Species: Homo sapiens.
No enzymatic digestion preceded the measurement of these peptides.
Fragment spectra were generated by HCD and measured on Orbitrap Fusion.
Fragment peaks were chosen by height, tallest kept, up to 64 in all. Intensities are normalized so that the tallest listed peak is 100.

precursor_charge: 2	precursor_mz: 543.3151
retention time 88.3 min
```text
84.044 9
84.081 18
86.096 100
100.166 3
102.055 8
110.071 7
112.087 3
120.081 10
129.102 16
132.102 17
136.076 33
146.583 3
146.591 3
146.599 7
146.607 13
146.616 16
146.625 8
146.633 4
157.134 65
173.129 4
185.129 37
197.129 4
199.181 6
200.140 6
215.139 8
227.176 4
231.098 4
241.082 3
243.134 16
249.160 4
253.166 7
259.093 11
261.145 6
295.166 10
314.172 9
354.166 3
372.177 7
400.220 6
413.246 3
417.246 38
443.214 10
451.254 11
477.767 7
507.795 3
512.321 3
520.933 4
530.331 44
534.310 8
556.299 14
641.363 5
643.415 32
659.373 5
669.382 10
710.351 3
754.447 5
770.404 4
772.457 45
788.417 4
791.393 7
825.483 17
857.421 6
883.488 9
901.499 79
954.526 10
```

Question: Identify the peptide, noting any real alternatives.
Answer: ALEELIREL
Estimated confidence: almost certain, 99%

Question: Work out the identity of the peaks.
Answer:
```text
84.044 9 [E-H2O immonium]
84.081 18 [none]
86.096 100 [L/I immonium]
100.166 3 [none]
102.055 8 [E immonium]
110.071 7 [none]
112.087 3 [R-NH3 immonium]
120.081 10 [none]
129.102 16 [none]
132.102 17 [y1]
136.076 33 [none]
146.583 3 [none]
146.591 3 [none]
146.599 7 [none]
146.607 13 [none]
146.616 16 [none]
146.625 8 [none]
146.633 4 [none]
157.134 65 [a2]
173.129 4 [none]
185.129 37 [b2]
197.129 4 [none]
199.181 6 [LI-CO internal]
200.140 6 [none]
215.139 8 [none]
227.176 4 [LI internal]
231.098 4 [EE-CO internal]
241.082 3 [EE-H2O internal]
243.134 16 [y2-H2O]
249.160 4 [none]
253.166 7 [none]
259.093 11 [EE internal]
261.145 6 [y2]
295.166 10 [none]
314.172 9 [b3]
354.166 3 [LEE-H2O internal]
372.177 7 [LEE internal]
400.220 6 [y3-NH3]
413.246 3 [b7²⁺]
417.246 38 [y3]
443.214 10 [b4]
451.254 11 [y7²⁺]
477.767 7 [b8²⁺]
507.795 3 [y8²⁺]
512.321 3 [y4-H2O]
520.933 4 [none]
530.331 44 [y4]
534.310 8 [prec-H2O²⁺]
556.299 14 [b5]
641.363 5 [none]
643.415 32 [y5]
659.373 5 [none]
669.382 10 [b6]
710.351 3 [none]
754.447 5 [y6-H2O]
770.404 4 [none]
772.457 45 [y6]
788.417 4 [none]
791.393 7 [none]
825.483 17 [b7]
857.421 6 [none]
883.488 9 [y7-H2O]
901.499 79 [y7]
954.526 10 [b8]
```

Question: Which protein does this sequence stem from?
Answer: Dehydrogenase/reductase SDR family member 7B (DHRS7B, Q6IAN0), residues 88 to 96.

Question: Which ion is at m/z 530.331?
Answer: The annotation at m/z 530.331 is y4, which stands for the last 4 residues (IREL), charge 1+.

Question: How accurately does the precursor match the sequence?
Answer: +2.6 ppm, based on a calculated m/z of 543.3137.

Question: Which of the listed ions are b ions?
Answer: b2, b3, b4, b5, b6, b7 and b8.